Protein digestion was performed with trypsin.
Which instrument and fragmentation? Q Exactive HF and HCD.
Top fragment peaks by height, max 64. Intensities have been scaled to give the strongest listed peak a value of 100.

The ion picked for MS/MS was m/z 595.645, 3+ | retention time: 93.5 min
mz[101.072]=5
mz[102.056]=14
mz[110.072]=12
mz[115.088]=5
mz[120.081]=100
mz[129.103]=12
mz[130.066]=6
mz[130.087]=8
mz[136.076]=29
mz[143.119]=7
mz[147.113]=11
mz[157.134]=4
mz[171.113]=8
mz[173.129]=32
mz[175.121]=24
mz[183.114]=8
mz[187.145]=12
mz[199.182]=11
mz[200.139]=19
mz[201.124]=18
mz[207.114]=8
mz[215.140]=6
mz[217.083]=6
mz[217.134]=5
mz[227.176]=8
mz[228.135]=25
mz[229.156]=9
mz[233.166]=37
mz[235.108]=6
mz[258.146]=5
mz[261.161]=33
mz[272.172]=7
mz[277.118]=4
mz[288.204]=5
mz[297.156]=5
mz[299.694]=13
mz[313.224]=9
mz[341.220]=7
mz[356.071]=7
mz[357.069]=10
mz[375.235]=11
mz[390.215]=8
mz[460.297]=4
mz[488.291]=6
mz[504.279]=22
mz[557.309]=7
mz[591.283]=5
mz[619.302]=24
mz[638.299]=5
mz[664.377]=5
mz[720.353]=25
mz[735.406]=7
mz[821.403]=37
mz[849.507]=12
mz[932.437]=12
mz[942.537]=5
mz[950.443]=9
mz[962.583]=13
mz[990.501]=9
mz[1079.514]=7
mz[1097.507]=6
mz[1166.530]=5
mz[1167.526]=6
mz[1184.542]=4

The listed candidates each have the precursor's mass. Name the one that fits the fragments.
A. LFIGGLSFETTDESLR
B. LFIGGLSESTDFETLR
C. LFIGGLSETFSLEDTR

Option: A; peptide: LFIGGLSFETTDESLR.

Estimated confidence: 99%
Labelled peaks:
102.056	E immonium
120.081	F immonium
143.119	int IG-CO
171.113	int IG
173.129	int LS-CO
175.121	y1
183.114	int LS-H2O
201.124	int LS
207.114	int SF-CO
217.083	int TD
228.135	int IGG
233.166	a2
235.108	int SF
258.146	int GLS
261.161	b2
277.118	int FE
288.204	y2
341.220	int IGGL
375.235	y3
488.291	b5
504.279	y4
619.302	y5
720.353	y6
821.403	y7
932.437	y8-H2O
950.443	y8
1079.514	y9-H2O
1097.507	y9
1166.530	y10-H2O
1167.526	y10-NH3
1184.542	y10